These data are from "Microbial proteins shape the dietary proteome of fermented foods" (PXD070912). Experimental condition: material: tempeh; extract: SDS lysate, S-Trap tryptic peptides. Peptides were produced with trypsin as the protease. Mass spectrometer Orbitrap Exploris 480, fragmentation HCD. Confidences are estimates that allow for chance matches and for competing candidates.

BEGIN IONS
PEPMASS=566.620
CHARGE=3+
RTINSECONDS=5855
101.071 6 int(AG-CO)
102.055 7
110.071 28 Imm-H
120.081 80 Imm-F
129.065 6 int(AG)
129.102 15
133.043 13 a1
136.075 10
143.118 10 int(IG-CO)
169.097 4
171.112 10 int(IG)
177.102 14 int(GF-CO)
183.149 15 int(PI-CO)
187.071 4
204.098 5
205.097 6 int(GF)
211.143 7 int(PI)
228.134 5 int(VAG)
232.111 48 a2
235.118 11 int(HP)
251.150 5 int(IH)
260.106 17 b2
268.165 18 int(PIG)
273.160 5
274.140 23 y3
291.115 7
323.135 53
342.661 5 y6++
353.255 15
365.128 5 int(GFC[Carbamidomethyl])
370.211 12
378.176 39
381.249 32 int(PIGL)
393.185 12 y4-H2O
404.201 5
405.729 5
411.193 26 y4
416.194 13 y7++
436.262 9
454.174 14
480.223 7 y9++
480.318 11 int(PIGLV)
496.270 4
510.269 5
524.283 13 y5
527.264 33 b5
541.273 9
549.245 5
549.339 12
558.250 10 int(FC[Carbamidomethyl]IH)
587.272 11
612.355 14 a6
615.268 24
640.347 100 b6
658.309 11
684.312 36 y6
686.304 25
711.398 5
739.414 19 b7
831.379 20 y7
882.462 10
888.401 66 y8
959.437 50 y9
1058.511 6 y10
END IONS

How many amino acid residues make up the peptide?
16 amino acid residues.

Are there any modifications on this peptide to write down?
Yes. What should be reported: carbamidomethylation on C1 and carbamidomethylation on C11.

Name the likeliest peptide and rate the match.
C[Carbamidomethyl]VPIGLVAGFC[Carbamidomethyl]IHPTG
Confidence in the match: confident
Other possibilities: none in contention

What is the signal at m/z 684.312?
The ion observed at m/z 684.312 is y6. It represents the last 6 residues (CIHPTG), charge 1+.

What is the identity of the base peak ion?
The ion at m/z 640.347 is b6, corresponding to the first 6 residues (CVPIGL), charge 1+.

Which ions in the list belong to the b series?
b2, b5, b6 and b7.